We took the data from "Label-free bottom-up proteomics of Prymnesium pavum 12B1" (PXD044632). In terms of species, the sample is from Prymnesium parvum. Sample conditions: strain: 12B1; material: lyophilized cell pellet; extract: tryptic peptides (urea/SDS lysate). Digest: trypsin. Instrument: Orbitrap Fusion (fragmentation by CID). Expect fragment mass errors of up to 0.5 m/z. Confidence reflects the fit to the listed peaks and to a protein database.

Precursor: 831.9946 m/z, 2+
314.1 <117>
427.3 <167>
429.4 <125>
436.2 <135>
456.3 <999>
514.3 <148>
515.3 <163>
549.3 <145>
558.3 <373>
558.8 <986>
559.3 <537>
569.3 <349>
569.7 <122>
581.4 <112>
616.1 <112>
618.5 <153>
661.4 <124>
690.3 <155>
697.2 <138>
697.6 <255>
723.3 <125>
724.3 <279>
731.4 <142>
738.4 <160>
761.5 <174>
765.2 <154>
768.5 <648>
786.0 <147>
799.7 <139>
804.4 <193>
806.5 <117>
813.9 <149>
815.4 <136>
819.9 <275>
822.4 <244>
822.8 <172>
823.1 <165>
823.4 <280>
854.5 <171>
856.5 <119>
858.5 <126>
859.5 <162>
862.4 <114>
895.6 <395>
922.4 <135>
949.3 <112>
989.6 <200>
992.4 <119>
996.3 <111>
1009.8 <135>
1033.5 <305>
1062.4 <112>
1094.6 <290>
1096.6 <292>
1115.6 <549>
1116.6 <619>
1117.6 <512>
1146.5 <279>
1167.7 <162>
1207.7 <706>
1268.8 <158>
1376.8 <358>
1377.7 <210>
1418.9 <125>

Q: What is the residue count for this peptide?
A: It contains 16 residues.

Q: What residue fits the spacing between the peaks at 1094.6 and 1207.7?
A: The two peaks differ by 113.1; this matches leucine or isoleucine (L/I), residue mass 113.1.

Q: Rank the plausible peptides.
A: {"LPALTASQLAQLPAIR": 0.99}

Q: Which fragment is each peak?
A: 456.3 (y4) | 569.3 (y5) | 768.5 (y7) | 823.1 (precursor-H2O^2) | 895.6 (b9) | 1009.8 (y9) | 1094.6 (b11) | 1096.6 (y10) | 1167.7 (y11) | 1207.7 (b12) | 1268.8 (y12)

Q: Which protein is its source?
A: VWFA domain-containing protein (AB1Y20_001358, A0AB34KBT6), residues 309 to 324.

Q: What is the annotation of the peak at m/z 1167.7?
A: You are looking at y11 at m/z 1167.7, which corresponds to the last 11 residues (ASQLAQLPAIR), charge 1+.

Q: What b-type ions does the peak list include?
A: b9, b11 and b12.

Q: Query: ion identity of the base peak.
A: m/z 456.3: y4, the last 4 residues (PAIR), charge 1+.